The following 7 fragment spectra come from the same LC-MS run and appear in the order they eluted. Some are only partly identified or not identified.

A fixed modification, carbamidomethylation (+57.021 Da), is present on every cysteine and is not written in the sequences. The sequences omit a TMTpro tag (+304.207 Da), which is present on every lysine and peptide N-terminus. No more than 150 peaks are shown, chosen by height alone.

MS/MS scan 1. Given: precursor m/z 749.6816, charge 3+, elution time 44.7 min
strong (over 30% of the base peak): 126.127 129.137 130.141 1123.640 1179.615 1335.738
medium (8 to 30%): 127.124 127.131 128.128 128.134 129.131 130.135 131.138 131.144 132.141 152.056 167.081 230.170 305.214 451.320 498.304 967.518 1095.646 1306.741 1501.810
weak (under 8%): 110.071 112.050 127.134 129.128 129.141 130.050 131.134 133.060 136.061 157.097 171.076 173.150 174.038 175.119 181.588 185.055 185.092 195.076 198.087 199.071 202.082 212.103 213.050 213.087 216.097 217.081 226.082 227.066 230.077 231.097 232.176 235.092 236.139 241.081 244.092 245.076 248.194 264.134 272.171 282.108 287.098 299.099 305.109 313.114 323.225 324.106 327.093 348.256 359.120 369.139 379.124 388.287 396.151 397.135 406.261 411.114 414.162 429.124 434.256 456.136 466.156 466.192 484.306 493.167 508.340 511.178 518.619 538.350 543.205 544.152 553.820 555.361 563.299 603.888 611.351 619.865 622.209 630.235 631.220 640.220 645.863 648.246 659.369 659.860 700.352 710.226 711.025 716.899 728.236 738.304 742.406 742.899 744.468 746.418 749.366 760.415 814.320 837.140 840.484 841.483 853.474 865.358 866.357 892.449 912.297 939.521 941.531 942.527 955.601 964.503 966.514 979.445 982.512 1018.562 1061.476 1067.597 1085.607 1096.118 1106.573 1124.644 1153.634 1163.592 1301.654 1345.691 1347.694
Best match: EEKEPNPS[Phospho]PSDNES, 85%; or EEKEPNPSPS[Phospho]DNES, 10%
Localization is not certain.
Chemical formula: C78[13C]14H146N19[15N]4O39P
From protein: Transmembrane protein 154 (Tmem154, Q8C4Q9)
Observed mass: 2246.023 Da
Annotated peaks for the leading candidate: 126.127 reporter ion, 127.124 reporter ion, 127.131 reporter ion, 127.134 reporter ion, 128.128 reporter ion, 128.134 reporter ion, 129.128 reporter ion, 129.131 reporter ion, 129.137 reporter ion, 129.141 reporter ion, 130.135 reporter ion, 130.141 reporter ion, 131.134 reporter ion, 131.138 reporter ion, 131.144 reporter ion, 132.141 reporter ion, 217.081 y2-H2O, 235.092 y2, 305.214 whole tag, 359.120 int(DNE), 406.261 a1, 414.162 int(PSDN), 434.256 b1, 498.304 b3++, 543.205 int(PSDNE), 553.820 b4-H2O++, 563.299 b2, 611.351 b5++, 630.235 y6-H2O, 631.220 y6-NH3, 648.246 y6, 659.369 b6-H2O++, 659.860 b6-NH3++, 716.899 b7++, 814.320 y8-H3PO4, 912.297 y8, 1335.738 b6, 1501.810 b8-H3PO4

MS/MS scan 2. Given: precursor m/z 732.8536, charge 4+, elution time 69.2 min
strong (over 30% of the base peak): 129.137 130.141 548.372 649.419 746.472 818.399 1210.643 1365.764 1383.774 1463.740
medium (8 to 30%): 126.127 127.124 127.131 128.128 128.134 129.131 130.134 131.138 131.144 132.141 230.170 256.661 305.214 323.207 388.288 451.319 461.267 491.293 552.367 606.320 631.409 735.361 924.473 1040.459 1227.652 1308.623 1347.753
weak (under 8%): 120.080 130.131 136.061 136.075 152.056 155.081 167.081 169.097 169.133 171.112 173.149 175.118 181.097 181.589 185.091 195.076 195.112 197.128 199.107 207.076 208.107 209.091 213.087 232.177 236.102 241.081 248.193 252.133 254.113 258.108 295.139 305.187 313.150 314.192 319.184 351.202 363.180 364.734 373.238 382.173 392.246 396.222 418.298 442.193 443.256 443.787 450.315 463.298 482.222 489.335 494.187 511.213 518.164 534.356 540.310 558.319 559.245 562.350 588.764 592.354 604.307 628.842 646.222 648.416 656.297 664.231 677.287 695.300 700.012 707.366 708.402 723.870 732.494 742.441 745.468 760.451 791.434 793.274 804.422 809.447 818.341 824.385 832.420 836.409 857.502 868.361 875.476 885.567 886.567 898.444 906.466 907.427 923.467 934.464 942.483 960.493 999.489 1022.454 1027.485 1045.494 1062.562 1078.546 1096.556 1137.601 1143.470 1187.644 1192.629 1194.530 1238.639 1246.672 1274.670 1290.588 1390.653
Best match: SS[Phospho]PPATDPGPVPSS[Phospho]PSQEPPTK, 75%; or SS[Phospho]PPATDPGPVPSSPS[Phospho]QEPPTK, 20%
Localization is not certain.
From protein: UBX domain-containing protein 1 (Ubxn1, Q922Y1)
Observed mass: 2927.385 Da
Annotated peaks for the leading candidate: 126.127 reporter ion, 127.124 reporter ion, 127.131 reporter ion, 128.128 reporter ion, 128.134 reporter ion, 129.131 reporter ion, 129.137 reporter ion, 130.131 reporter ion, 130.134 reporter ion, 130.141 reporter ion, 131.138 reporter ion, 131.144 reporter ion, 132.141 reporter ion, 252.133 int(PGP), 295.139 int(PSQ-H2O), 305.214 whole tag, 313.150 int(PSQ), 351.202 int(PGPV), 364.734 y4-H2O++, 392.246 b1, 442.193 int(PSQE), 451.319 y1, 461.267 b2-H3PO4, 482.222 int(PPATD), 534.356 y2-H2O, 552.367 y2, 558.319 b3-H3PO4, 559.245 b2, 628.842 y9-H3PO4++, 631.409 y3-H2O, 649.419 y3, 656.297 b3, 664.231 int(PSS[Phospho]PSQ), 746.472 y4, 824.385 b5, 857.502 y5-H2O, 907.427 b6-H2O, 942.483 b7-H3PO4, 1022.454 b7-H2O, 1040.459 b7, 1096.556 b9-H3PO4, 1194.530 b9, 1390.653 b11

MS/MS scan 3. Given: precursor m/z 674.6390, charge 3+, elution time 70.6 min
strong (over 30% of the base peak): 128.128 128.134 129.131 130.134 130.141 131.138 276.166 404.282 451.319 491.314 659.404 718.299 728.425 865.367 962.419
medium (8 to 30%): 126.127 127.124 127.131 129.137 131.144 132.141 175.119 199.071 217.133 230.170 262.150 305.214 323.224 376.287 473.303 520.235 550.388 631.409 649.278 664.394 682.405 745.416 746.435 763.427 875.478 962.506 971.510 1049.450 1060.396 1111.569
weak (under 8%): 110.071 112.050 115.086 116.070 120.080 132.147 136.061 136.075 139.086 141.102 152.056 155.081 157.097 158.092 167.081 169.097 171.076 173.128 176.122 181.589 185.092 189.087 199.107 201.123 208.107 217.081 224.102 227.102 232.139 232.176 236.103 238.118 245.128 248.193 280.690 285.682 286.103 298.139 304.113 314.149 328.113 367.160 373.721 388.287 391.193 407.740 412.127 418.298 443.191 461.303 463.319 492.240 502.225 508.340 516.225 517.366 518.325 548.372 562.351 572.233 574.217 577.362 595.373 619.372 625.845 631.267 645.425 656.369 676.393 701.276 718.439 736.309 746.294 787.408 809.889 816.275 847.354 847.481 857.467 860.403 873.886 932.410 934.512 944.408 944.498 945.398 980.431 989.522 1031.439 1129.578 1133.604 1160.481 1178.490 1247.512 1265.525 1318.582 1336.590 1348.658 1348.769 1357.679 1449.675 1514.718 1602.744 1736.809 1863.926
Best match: VSPASESPFS[Phospho]EEESR, 99%
Chemical formula: C76[13C]7H130N19[15N]2O35P
From protein: Syntabulin (Sybu, Q8BHS8)
Observed mass: 2020.895 Da
Annotated peaks: 120.080 imm F, 126.127 reporter ion, 127.124 reporter ion, 127.131 reporter ion, 128.128 reporter ion, 128.134 reporter ion, 129.131 reporter ion, 129.137 reporter ion, 130.134 reporter ion, 130.141 reporter ion, 131.138 reporter ion, 131.144 reporter ion, 132.141 reporter ion, 132.147 reporter ion, 141.102 int(PA-CO), 157.097 int(SP-CO), 158.092 y1-NH3, 167.081 int(SP-H2O), 169.097 int(PA), 175.119 y1, 176.122 y1 isotope, 185.092 int(SP), 189.087 int(SE-CO), 199.071 int(SE-H2O), 217.081 int(SE), 217.133 int(PF-CO), 245.128 int(PF), 262.150 y2, 286.103 int(SES-H2O), 304.113 int(SES), 305.214 whole tag, 376.287 a1, 391.193 y3, 404.282 b1, 412.127 int(PFS[Phospho]), 463.319 a2, 473.303 b2-H2O, 491.314 b2, 502.225 y4-H2O, 520.235 y4, 574.217 y9++, 631.267 y5-H2O, 631.409 a4, 649.278 y5, 659.404 b4, 718.299 y6-H3PO4, 718.439 a5, 728.425 b5-H2O, 746.435 b5, 816.275 y6, 847.481 a6, 857.467 b6-H2O, 865.367 y7-H3PO4, 875.478 b6, 934.512 a7, 944.498 b7-H2O, 962.419 y8-H3PO4, 962.506 b7, 1049.450 y9-H3PO4, 1060.396 y8, 1178.490 y10-H3PO4, 1265.525 y11-H3PO4

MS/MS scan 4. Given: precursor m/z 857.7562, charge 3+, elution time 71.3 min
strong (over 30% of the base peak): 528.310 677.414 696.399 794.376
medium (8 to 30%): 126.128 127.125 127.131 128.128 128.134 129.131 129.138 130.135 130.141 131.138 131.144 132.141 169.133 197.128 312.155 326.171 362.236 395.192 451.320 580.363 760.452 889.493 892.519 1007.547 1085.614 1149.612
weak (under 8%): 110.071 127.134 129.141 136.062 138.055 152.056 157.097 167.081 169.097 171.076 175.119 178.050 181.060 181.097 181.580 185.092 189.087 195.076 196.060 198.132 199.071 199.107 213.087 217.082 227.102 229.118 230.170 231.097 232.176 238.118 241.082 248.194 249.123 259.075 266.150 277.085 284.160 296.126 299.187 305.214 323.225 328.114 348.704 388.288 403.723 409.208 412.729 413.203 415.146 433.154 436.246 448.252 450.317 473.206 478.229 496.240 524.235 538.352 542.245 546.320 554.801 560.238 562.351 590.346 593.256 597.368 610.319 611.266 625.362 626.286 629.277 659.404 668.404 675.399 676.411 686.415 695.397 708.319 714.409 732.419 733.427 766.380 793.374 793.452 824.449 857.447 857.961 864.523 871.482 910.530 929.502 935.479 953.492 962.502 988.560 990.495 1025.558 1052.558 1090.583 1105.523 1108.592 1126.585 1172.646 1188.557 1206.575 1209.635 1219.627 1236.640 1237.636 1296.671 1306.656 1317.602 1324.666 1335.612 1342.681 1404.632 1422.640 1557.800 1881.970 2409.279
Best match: GPS[Phospho]PAPVDTESPVEM[Oxidation]PEK, 99%
Chemical formula: C96[13C]14H178N21[15N]4O40PS
From protein: Telomere length regulation protein TEL2 homolog (Telo2, Q9DC40)
Observed mass: 2570.247 Da
Annotated peaks: 126.128 reporter ion, 127.125 reporter ion, 127.131 reporter ion, 127.134 reporter ion, 128.128 reporter ion, 128.134 reporter ion, 129.131 reporter ion, 129.138 reporter ion, 129.141 reporter ion, 130.135 reporter ion, 130.141 reporter ion, 131.138 reporter ion, 131.144 reporter ion, 132.141 reporter ion, 157.097 int(SP-CO), 167.081 int(SP-H2O), 169.097 int(PA), 169.133 int(PV-CO), 185.092 int(SP), 189.087 int(DT-CO), 197.128 int(PV), 198.132 int(PV) isotope, 199.071 int(DT-H2O), 199.107 int(PE-CO), 213.087 int(TE-H2O), 217.082 int(DT), 227.102 int(PE), 229.118 int(VE), 231.097 int(TE), 259.075 int(EM[Oxidation]-H2O), 266.150 int(PAP), 277.085 int(EM[Oxidation]), 284.160 int(SPV), 305.214 whole tag, 312.155 int(PVD), 326.171 int(PVE), 362.236 b1, 403.723 y4-H2O++, 412.729 y4++, 413.203 int(PVDT), 433.154 int(DTES), 451.320 y1, 473.206 int(PVEM[Oxidation]), 528.310 b3-H3PO4, 542.245 int(PVDTE), 562.351 y2-H2O, 580.363 y2, 610.319 y8-NH3++, 625.362 b4-H3PO4, 626.286 b3, 629.277 int(PVDTES), 659.404 y3-H2O, 677.414 y3, 696.399 b5-H3PO4, 760.452 y4-CH4SO, 766.380 a5, 793.452 b6-H3PO4, 794.376 b5, 824.449 y4, 889.493 y5-CH4SO, 892.519 b7-H3PO4, 935.479 y5-H2O, 953.492 y5, 962.502 a7, 988.560 y6-CH4SO, 990.495 b7, 1007.547 b8-H3PO4, 1052.558 y6, 1085.614 y7-CH4SO, 1105.523 b8, 1108.592 b9-H3PO4, 1149.612 y7, 1172.646 y8-CH4SO, 1188.557 b9-H2O, 1206.575 b9, 1219.627 y8-NH3, 1236.640 y8, 1237.636 b10-H3PO4, 1317.602 b10-H2O, 1324.666 b11-H3PO4, 1335.612 b10, 1404.632 b11-H2O, 1422.640 b11, 1881.970 y15-CH4SO

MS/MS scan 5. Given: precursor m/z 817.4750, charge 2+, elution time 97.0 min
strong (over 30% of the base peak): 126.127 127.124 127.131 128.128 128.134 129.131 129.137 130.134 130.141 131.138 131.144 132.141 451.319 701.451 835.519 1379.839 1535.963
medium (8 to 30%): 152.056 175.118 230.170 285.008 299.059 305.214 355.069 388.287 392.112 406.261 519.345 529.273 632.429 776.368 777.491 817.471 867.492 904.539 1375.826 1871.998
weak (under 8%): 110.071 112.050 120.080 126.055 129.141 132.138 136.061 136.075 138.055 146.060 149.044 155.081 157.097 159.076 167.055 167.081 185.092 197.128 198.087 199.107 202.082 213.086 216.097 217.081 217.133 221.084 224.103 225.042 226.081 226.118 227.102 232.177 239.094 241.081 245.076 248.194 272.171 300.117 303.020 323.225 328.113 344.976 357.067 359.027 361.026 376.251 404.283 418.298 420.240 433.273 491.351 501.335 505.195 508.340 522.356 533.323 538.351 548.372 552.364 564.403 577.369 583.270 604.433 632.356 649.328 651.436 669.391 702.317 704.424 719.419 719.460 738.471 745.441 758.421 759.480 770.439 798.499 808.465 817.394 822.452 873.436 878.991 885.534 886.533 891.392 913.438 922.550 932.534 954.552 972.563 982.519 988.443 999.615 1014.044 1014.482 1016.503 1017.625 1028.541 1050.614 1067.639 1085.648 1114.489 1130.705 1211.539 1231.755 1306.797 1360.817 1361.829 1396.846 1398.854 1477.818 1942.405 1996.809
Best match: TLLS[Phospho]PSSIK, 99%
Chemical formula: C58[13C]14H127N12[15N]4O23P
From protein: Zinc finger homeobox protein 3 (Zfhx3, Q61329)
Observed mass: 1632.935 Da
Annotated peaks: 126.127 reporter ion, 127.124 reporter ion, 127.131 reporter ion, 128.128 reporter ion, 128.134 reporter ion, 129.131 reporter ion, 129.137 reporter ion, 129.141 reporter ion, 130.134 reporter ion, 130.141 reporter ion, 131.138 reporter ion, 131.144 reporter ion, 132.138 reporter ion, 132.141 reporter ion, 305.214 whole tag, 406.261 b1, 451.319 y1, 491.351 a2, 501.335 b2-H2O, 519.345 b2, 564.403 y2, 604.433 a3, 632.429 b3, 651.436 y3, 701.451 b4-H3PO4, 738.471 y4, 798.499 b5-H3PO4, 808.465 parent-H2O++, 817.471 parent++, 835.519 y5, 885.534 b6-H3PO4, 904.539 y6-H3PO4, 972.563 b7-H3PO4, 1017.625 y7-H3PO4, 1085.648 b8-H3PO4, 1130.705 y8-H3PO4

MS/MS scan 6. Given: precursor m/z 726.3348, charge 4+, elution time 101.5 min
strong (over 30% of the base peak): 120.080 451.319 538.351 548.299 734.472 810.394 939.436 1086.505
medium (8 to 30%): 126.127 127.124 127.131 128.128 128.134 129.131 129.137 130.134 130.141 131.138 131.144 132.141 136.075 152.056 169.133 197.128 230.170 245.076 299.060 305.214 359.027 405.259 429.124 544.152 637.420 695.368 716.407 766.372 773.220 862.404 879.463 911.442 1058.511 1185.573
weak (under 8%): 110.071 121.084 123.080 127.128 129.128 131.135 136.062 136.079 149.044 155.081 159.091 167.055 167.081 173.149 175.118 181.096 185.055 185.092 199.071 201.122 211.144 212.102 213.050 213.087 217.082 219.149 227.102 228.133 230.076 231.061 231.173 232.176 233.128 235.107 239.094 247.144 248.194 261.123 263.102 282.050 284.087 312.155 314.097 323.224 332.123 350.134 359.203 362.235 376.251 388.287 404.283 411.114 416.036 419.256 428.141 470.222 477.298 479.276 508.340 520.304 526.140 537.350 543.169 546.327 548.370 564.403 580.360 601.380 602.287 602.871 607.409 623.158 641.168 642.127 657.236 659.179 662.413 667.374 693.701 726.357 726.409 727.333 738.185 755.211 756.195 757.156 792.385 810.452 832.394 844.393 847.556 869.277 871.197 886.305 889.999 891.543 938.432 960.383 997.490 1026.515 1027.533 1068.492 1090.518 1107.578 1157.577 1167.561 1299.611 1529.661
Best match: GGEFDEFVNDDT[Phospho]DDDLPVSK, 99%
Chemical formula: C110[13C]14H187N24[15N]4O49P
From protein: RNA polymerase-associated protein CTR9 homolog (Ctr9, Q62018)
Observed mass: 2901.310 Da
Annotated peaks: 120.080 imm F, 121.084 imm F isotope, 126.127 reporter ion, 127.124 reporter ion, 127.128 reporter ion, 127.131 reporter ion, 128.128 reporter ion, 128.134 reporter ion, 129.128 reporter ion, 129.131 reporter ion, 129.137 reporter ion, 130.134 reporter ion, 130.141 reporter ion, 131.135 reporter ion, 131.138 reporter ion, 131.144 reporter ion, 132.141 reporter ion, 169.133 int(PV-CO), 197.128 int(PV), 211.144 int(LP), 217.082 int(DE-CO), 219.149 int(FV-CO), 230.076 int(ND), 231.061 int(DD), 235.107 int(FD-CO), 245.076 int(DE), 247.144 int(FV), 263.102 int(FD), 305.214 whole tag, 362.235 b1, 419.256 b2, 451.319 y1, 520.304 a3, 538.351 y2, 548.299 b3, 637.420 y3, 667.374 a4, 695.368 b4, 734.472 y4, 792.385 b5-H2O, 810.394 b5, 847.556 y5, 911.442 a6, 939.436 b6, 1058.511 a7, 1068.492 b7-H2O, 1086.505 b7, 1157.577 a8, 1167.561 b8-H2O, 1185.573 b8, 1299.611 b9, 1529.661 b11

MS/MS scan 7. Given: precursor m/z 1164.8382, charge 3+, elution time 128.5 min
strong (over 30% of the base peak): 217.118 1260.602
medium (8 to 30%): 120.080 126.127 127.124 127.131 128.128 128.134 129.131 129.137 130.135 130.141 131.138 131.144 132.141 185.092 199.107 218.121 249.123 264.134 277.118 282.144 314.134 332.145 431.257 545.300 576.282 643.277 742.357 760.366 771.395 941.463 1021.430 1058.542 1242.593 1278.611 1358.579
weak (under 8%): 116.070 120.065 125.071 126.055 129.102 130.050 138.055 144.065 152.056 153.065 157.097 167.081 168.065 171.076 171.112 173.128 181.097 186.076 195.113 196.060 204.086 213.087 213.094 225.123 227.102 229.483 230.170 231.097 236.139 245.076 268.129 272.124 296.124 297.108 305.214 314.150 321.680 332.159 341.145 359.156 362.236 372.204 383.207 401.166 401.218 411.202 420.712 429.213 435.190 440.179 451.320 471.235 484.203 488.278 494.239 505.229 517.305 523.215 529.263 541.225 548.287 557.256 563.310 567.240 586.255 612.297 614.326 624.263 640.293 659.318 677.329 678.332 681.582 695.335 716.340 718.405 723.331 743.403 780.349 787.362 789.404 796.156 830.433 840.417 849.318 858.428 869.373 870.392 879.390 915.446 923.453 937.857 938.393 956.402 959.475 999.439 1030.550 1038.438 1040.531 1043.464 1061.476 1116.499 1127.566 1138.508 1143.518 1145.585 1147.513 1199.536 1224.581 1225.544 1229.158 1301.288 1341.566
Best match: GS[Phospho]GGPESTVSDPPSFFTT[Phospho]PTSDGVFELDPT, 40%; or GS[Phospho]GGPESTVSDPPSFFTTPTS[Phospho]DGVFELDPT, 25%; or GS[Phospho]GGPESTVSDPPSFFT[Phospho]TPTSDGVFELDPT, 10%; or GS[Phospho]GGPESTVSDPPS[Phospho]FFTTPTSDGVFELDPT, 5%
Localization is not certain.
Observed mass: 3491.493 Da
Annotated peaks for the leading candidate: 120.065 y1, 120.080 imm F, 126.127 reporter ion, 127.124 reporter ion, 127.131 reporter ion, 128.128 reporter ion, 128.134 reporter ion, 129.102 int(GV-CO), 129.131 reporter ion, 129.137 reporter ion, 130.135 reporter ion, 130.141 reporter ion, 131.138 reporter ion, 131.144 reporter ion, 132.141 reporter ion, 157.097 int(GV), 167.081 int(PS-H2O), 185.092 int(PS), 195.113 int(PP), 199.107 y2-H2O, 213.087 int(DP), 217.118 y2, 218.121 y2 isotope, 227.102 int(PE), 249.123 int(FT), 264.134 int(PPS-H2O), 272.124 int(DGV), 277.118 int(FE), 282.144 int(PPS), 305.214 whole tag, 314.134 y3-H2O, 314.150 int(PSF-H2O), 332.145 y3, 332.159 int(PSF), 341.145 int(GGPE), 359.156 int(SDGV), 362.236 b1, 401.166 int(PTSD), 429.213 int(PPSF), 431.257 b2-H3PO4, 488.278 b3-H3PO4, 505.229 int(FELD), 545.300 b4-H3PO4, 557.256 int(PTSDGV), 576.282 int(PPSFF), 586.255 b3, 643.277 b4, 677.329 int(PPSFFT), 771.395 b6-H3PO4, 858.428 b7-H3PO4, 869.373 b6, 938.393 b7-H2O, 956.402 b7, 959.475 b8-H3PO4, 1058.542 b9-H3PO4, 1061.476 y10-H2O, 1138.508 b9-H2O, 1145.585 b10-H3PO4, 1225.544 b10-H2O, 1260.602 b11-H3PO4, 1358.579 b11

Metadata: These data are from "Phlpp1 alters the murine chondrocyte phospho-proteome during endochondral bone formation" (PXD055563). Derived from Mus musculus. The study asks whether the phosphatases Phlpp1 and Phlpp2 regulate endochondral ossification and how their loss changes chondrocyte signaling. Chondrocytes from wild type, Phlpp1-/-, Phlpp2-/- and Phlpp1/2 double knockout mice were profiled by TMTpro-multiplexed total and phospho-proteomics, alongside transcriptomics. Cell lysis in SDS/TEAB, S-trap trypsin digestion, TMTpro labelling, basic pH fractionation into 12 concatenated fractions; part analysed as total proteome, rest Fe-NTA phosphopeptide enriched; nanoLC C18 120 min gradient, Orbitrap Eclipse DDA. Sample conditions: material: chondrocytes; extract: phosphopeptide enriched (Fe-NTA); fraction: 08. Enzyme: trypsin.